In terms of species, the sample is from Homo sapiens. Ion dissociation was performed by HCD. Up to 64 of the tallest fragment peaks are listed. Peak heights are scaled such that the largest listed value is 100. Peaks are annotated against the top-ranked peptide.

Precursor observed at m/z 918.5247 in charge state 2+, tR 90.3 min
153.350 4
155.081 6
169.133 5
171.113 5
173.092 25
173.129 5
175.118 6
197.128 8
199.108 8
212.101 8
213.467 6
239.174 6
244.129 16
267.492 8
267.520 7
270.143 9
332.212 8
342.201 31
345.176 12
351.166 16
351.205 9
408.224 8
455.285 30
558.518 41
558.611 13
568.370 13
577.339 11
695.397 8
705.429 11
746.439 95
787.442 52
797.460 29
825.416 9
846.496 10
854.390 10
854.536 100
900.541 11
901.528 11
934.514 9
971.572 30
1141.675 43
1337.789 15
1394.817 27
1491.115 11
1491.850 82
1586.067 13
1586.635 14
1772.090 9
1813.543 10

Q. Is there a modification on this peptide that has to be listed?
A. Negative.

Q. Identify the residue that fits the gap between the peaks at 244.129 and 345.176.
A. Gap 101.047: threonine (T), residue mass 101.048.

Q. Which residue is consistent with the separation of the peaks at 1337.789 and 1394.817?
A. The spacing of 57.028 matches glycine (G), whose residue mass is 57.021.

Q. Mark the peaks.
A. {"y1": 175.118, "y7": 787.442, "y8": 900.541, "y9": 971.572, "y11": 1141.675, "y13": 1337.789, "y14": 1394.817, "y15": 1491.850, "y15^2+": 746.439, "b2": 173.092, "b3": 244.129, "b4": 345.176, "b2-18": 155.081, "internal PV-28": 169.133, "internal GL": 171.113, "internal PV": 197.128, "internal TP": 199.108, "internal ATP": 270.143, "internal PGPV": 351.205, "internal PGPVG": 408.224}

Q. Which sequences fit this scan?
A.
1) TAATPGPVGLALPYAIPAR (confidence 99%)

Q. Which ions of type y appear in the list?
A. y1, y7, y8, y9, y11, y13, y14 and y15.

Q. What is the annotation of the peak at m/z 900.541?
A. m/z 900.541 represents y8, namely the last 8 residues (LPYAIPAR), charge 1+.

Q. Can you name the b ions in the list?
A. b2, b3 and b4.

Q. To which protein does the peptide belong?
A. E3 ubiquitin-protein ligase ZNF598 (ZNF598, Q86UK7), residues 458 to 476.